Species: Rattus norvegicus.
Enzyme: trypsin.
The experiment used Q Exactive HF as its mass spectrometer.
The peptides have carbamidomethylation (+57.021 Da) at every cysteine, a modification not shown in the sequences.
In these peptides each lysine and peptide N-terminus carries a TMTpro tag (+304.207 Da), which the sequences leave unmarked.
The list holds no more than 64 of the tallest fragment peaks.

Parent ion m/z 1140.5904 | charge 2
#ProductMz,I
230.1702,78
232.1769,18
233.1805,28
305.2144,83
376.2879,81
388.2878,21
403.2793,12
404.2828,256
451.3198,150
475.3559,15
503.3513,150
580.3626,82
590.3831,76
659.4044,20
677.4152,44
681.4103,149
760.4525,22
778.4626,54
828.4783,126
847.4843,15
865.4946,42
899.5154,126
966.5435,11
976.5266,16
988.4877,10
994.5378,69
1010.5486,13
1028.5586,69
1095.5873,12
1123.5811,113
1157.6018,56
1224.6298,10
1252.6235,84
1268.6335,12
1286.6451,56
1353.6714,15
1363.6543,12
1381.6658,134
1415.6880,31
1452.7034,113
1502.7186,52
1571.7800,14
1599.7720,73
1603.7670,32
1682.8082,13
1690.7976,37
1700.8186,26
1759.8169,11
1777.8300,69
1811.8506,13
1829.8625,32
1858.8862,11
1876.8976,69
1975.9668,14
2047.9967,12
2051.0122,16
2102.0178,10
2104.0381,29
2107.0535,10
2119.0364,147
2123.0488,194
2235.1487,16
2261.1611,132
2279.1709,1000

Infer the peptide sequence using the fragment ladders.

With a charge of 2+, the precursor at m/z 1140.5904 amounts to 2279.166 Da as a neutral molecule.

Reading the y ions from the C-terminus, with water plus a proton (19.018) as the start:
y1 451.3198: +432.3020 = K(+304.21)
y2 580.3626: +129.0428 = E
y3 681.4103: +101.0477 = T
y4 828.4783: +147.0680 = F
y5 899.5154: +71.0371 = A
y6 1028.5586: +129.0432 = E
y7 1157.6018: +129.0432 = E
y8 1286.6451: +129.0433 = E
y9 1415.6880: +129.0429 = E
y10 1502.7186: +87.0306 = S
y11 1603.7670: +101.0484 = T
y12 1690.7976: +87.0306 = S
y13 1777.8300: +87.0324 = S
y14 1876.8976: +99.0676 = V
Remaining mass between the last y ion and MH+: 403.28 = V with the terminal +304.21

The b series goes from the N-terminus, and its starting value is a proton (1.007):
b1 404.2828: +403.2755 = V with the terminal +304.21
b2 503.3513: +99.0685 = V
b3 590.3831: +87.0318 = S
b4 677.4152: +87.0321 = S
b5 778.4626: +101.0474 = T
b6 865.4946: +87.0320 = S
b7 994.5378: +129.0432 = E
b8 1123.5811: +129.0433 = E
b9 1252.6235: +129.0424 = E
b10 1381.6658: +129.0423 = E
b11 1452.7034: +71.0376 = A
b12 1599.7720: +147.0686 = F
b13 1700.8186: +101.0466 = T
b14 1829.8625: +129.0439 = E
From the last b ion to the whole peptide (MH+ - H2O): 432.30 = K(+304.21)

Match = VVSSTSEEEEAFTEK, mass (calc.) = 2279.167 Da.

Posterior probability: 0.99
Assigned peaks:
- 305.2144: whole tag
- 376.2879: a1
- 404.2828: b1
- 451.3198: y1
- 475.3559: a2
- 503.3513: b2
- 580.3626: y2
- 590.3831: b3
- 659.4044: b4-H2O
- 677.4152: b4
- 681.4103: y3
- 760.4525: b5-H2O
- 778.4626: b5
- 828.4783: y4
- 847.4843: b6-H2O
- 865.4946: b6
- 899.5154: y5
- 966.5435: a7
- 976.5266: b7-H2O
- 994.5378: b7
- 1010.5486: y6-H2O
- 1028.5586: y6
- 1095.5873: a8
- 1123.5811: b8
- 1157.6018: y7
- 1224.6298: a9
- 1252.6235: b9
- 1268.6335: y8-H2O
- 1286.6451: y8
- 1353.6714: a10
- 1363.6543: b10-H2O
- 1381.6658: b10
- 1415.6880: y9
- 1452.7034: b11
- 1502.7186: y10
- 1571.7800: a12
- 1599.7720: b12
- 1603.7670: y11
- 1682.8082: b13-H2O
- 1690.7976: y12
- 1700.8186: b13
- 1759.8169: y13-H2O
- 1777.8300: y13
- 1811.8506: b14-H2O
- 1829.8625: b14
- 1858.8862: y14-H2O
- 1876.8976: y14